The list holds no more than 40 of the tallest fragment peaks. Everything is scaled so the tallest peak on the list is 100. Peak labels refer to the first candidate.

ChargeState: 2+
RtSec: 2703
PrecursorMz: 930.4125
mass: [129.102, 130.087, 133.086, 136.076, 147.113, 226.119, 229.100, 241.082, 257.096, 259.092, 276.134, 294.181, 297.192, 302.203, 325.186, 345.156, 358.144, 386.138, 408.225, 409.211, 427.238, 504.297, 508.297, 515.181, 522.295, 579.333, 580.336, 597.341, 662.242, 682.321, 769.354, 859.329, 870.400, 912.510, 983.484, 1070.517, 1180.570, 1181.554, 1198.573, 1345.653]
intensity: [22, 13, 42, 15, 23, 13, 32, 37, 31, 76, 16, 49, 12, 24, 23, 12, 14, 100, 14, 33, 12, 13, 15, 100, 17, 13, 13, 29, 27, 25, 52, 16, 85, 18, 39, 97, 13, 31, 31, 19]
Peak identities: 147.113 is y1 | 294.181 is y2 | 409.211 is y3 | 522.295 is y4 | 682.321 is y5 | 769.354 is y6 | 870.400 is y7 | 983.484 is y8 | 1070.517 is y9 | 1198.573 is y10 | 1345.653 is y11 | 257.096 is b2 | 386.138 is b3 | 515.181 is b4 | 662.242 is b5 | 129.102 is y1-H2O | 130.087 is y1-NH3 | 1180.570 is y10-H2O | 1181.554 is y10-NH3 | 859.329 is b7-H2O | 229.100 is a2 | 358.144 is a3 | 241.082 is EE-H2O internal | 259.092 is EE internal | 276.134 is FQ internal
Best match: C[Pyro-carbamidomethyl]LEEFQSLTSC[Carbamidomethyl]LDFK (75%)

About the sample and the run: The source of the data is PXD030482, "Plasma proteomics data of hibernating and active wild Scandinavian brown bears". The sample comes from Ursus arctos arctos. Recorded for this sample: material: blood plasma (EDTA); extract: 50K MWCO filter permeate. Digestion: trypsin. Instrument = Q Exactive HF; fragmentation = HCD.